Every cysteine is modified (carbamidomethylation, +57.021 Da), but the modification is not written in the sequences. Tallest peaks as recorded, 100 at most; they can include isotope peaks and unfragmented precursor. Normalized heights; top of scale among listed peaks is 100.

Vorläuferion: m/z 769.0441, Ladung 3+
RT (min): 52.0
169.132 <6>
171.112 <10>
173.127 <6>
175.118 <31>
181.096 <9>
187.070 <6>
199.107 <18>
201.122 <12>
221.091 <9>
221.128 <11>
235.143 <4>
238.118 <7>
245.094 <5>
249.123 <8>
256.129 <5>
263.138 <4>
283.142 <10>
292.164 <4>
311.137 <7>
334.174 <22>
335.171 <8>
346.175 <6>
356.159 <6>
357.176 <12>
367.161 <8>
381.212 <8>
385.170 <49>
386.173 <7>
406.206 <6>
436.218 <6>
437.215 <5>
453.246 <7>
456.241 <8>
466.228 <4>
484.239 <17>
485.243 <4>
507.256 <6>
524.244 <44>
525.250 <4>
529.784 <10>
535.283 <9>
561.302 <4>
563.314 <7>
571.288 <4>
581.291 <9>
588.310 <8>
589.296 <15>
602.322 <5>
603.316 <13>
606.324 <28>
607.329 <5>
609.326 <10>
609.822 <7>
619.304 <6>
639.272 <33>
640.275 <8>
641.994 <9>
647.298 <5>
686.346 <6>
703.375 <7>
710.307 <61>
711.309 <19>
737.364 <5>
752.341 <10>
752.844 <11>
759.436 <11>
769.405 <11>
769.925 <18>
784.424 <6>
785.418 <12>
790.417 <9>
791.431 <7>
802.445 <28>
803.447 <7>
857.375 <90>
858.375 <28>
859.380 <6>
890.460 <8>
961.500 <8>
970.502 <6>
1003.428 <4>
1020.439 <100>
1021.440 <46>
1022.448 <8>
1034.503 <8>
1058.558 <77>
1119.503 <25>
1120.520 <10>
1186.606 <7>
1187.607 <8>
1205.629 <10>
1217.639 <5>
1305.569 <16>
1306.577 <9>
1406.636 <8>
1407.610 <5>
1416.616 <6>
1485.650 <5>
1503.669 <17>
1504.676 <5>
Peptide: VTYK(+43.01)APVPTGEVYFADSFDR
Conf.: high
Precursor error: +1.8 ppm
Intensity explained: 69%
Cleavages seen: 14 of 19
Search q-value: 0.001
Neutral mass: 2304.110 Da
Peak annotations: [(1020.44, "y(8)"), (857.38, "y(7)"), (710.31, "y(6)"), (385.17, "internal-PTGE"), (1021.44, "y(8) M+1"), (524.24, "y(4)"), (639.27, "y(5)"), (175.12, "y(1)"), (802.45, "b(7)"), (606.32, "b(5)"), (858.38, "y(7) M+1"), (1119.50, "y(9)"), (711.31, "y(6) M+1"), (199.11, "internal-PT"), (1503.67, "y(13)"), (484.24, "internal-PTGEV"), (1305.57, "y(11)"), (589.30, "b(5)-NH3"), (785.42, "b(7)-NH3"), (201.12, "b(2)"), (752.84, "y(13)++ M+1"), (171.11, "internal-PT-CO"), (752.34, "y(13)++"), (181.10, "internal-PT-H2O"), (581.29, "internal-PVPTGE"), (1306.58, "y(11) M+1"), (535.28, "b(4)"), (1022.45, "y(8) M+2"), (640.28, "y(5) M+1"), (588.31, "b(5)-H2O"), (1187.61, "b(11) M+1"), (335.17, "internal-YK(+43.01)"), (1186.61, "b(11)"), (803.45, "b(7) M+1"), (703.38, "b(6)"), (311.14, "y(5)-H2O++"), (386.17, "internal-PTGE M+1"), (238.12, "internal-PTG-H2O"), (436.22, "internal-TYK(+43.01)"), (346.18, "b(3)-H2O"), (406.21, "internal-YK(+43.01)A"), (859.38, "y(7) M+2"), (507.26, "internal-TYK(+43.01)A"), (686.35, "b(6)-NH3"), (173.13, "a(2)"), (187.07, "internal-GE"), (607.33, "b(5) M+1"), (647.30, "internal-PTGEVY"), (1504.68, "y(13) M+1"), (256.13, "internal-PTG"), (437.22, "y(3)"), (1485.65, "y(13)-H2O"), (485.24, "internal-PTGEV M+1"), (235.14, "internal-VY-CO"), (263.14, "internal-VY"), (525.25, "y(4) M+1")]

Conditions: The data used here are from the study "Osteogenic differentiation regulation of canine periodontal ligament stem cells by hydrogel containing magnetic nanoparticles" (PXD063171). organism=Canis lupus lupus. Peptides were generated by digestion with trypsin. These spectra were measured on Q Exactive.